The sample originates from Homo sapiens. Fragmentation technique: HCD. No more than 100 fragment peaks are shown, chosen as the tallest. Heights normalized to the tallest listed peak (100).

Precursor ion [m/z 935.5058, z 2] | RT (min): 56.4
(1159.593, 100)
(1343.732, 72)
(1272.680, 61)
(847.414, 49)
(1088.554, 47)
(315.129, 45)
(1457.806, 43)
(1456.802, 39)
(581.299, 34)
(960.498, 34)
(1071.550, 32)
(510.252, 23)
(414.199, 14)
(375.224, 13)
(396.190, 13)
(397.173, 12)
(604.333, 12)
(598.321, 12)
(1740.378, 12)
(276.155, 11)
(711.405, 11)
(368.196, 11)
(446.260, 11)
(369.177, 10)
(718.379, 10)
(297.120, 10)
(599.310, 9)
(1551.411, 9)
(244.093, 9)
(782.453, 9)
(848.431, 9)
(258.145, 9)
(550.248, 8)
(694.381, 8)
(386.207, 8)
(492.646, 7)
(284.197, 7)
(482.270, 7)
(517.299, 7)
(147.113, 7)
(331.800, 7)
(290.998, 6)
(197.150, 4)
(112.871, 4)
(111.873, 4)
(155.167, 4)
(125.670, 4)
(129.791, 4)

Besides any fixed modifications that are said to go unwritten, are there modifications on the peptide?
Yes. Mods: deamidation on Q17.

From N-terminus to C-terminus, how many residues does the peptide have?
18 amino acid residues.

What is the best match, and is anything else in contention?
ENAVLALAQIENSAAVQ(+0.98)K (95%)

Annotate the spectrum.
y1 at 147.11 | y2 at 276.16 | y3 at 375.22 | y4 at 446.26 | y5 at 517.30 | y6 at 604.33 | y7 at 718.38 | y8 at 847.41 | y9 at 960.50 | y10 at 1088.55 | y11 at 1159.59 | y12 at 1272.68 | y13 at 1343.73 | y14 at 1456.80 | b2 at 244.09 | b3 at 315.13 | b4 at 414.20 | b6 at 598.32 | b7 at 711.41 | b8 at 782.45 | y2-H2O at 258.15 | y10-NH3 at 1071.55 | b3-H2O at 297.12 | b4-H2O at 396.19 | b4-NH3 at 397.17 | b5-NH3 at 510.25 | b6-NH3 at 581.30 | b7-NH3 at 694.38 | a4 at 386.21 | internal-AVL at 284.20 | y14 iso1 at 1457.81

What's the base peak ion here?
Identity of m/z 1159.593: y11 - the last 11 residues (AQIENSAAVQK), charge 1+.

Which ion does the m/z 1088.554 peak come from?
That's y10 at m/z 1088.554, in other words the last 10 residues (QIENSAAVQK), charge 1+.